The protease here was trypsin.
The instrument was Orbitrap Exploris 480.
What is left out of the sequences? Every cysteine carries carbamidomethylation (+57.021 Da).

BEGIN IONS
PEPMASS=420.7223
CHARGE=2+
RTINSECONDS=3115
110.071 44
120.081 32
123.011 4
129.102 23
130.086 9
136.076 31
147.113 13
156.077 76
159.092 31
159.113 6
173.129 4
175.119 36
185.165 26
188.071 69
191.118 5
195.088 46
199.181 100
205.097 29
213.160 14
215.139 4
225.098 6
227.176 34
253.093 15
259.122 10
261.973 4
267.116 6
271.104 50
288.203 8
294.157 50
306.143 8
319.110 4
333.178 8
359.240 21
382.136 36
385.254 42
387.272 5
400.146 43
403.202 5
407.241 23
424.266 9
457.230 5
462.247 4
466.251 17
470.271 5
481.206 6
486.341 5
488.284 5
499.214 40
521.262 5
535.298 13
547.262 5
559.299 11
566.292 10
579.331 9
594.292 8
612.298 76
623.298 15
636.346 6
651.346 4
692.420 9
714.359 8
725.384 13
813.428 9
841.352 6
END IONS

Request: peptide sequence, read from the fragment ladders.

The uncharged mass of the precursor at m/z 420.7223 (2+) is 839.430 Da.

The b-ion series, read from the N-terminus, with a start of 1.007 (one proton):
b2 195.088: +194.081 = a gap consistent with G + H
b3 294.157: +99.069 = V
b4 407.241: +113.084 = L/I
b5 535.298: +128.057 = Q
b6 636.346: +101.048 = T
From the final b ion to the whole peptide (MH+ minus water): 186.08 = W

These steps get as far as (194.081 Da)VLQTW, leaving the gaps open. I and L are not distinguished.

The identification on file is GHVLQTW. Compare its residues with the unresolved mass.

194.081 = GH (calculated 194.080)
Peptide mass: 839.429 Da (calculated).

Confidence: good, 95%
Ion assignments: {"imm(H)": 110.071, "imm(W)": 159.092, "b2": 195.088, "y1": 205.097, "b3": 294.157, "y2": 306.143, "b4": 407.241, "b5": 535.298, "b6": 636.346}